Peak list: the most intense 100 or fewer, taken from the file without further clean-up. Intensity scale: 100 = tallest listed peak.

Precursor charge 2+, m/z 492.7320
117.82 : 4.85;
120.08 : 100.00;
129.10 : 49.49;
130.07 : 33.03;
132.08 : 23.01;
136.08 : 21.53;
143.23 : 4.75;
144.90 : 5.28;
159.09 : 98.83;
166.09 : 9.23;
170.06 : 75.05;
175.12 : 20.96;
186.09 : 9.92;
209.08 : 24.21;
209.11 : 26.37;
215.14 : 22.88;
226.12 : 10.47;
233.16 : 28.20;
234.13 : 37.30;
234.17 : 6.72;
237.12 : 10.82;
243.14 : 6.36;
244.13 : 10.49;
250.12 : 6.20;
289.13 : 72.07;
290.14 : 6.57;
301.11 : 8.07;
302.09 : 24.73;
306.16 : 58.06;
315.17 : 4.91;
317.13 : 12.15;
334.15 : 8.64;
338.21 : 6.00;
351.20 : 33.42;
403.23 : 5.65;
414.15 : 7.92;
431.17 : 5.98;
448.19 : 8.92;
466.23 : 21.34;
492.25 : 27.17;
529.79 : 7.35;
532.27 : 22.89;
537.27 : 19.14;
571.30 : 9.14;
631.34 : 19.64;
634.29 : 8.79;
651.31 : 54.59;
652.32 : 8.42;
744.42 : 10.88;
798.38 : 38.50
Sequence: WFNADKGF [very high]
Calculated mass: 983.4501 Da; Bonds covered: 6 of 7; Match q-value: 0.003; Precursor neutral mass: 983.449 Da
Peaks accounted for:
m/z 120.08: imm. F
m/z 159.09: imm. W
m/z 166.09: y1
m/z 186.09: internal NA
m/z 244.13: internal DK
m/z 301.11: internal NAD
m/z 306.16: a2
m/z 334.15: b2
m/z 351.20: y3
m/z 431.17: b3-NH3
m/z 448.19: b3
m/z 466.23: y4
m/z 537.27: y5
m/z 634.29: y6-NH3
m/z 651.31: y6
m/z 652.32: y6 M+1
m/z 798.38: y7

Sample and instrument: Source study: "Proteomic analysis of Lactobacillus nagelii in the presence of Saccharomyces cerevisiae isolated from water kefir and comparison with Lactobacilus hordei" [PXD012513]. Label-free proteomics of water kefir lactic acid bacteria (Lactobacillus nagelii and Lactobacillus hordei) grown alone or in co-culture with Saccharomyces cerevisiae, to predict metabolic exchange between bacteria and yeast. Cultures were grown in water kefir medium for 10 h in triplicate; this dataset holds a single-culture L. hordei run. The enzyme used for digestion was trypsin. Measured on Q Exactive HF (HCD).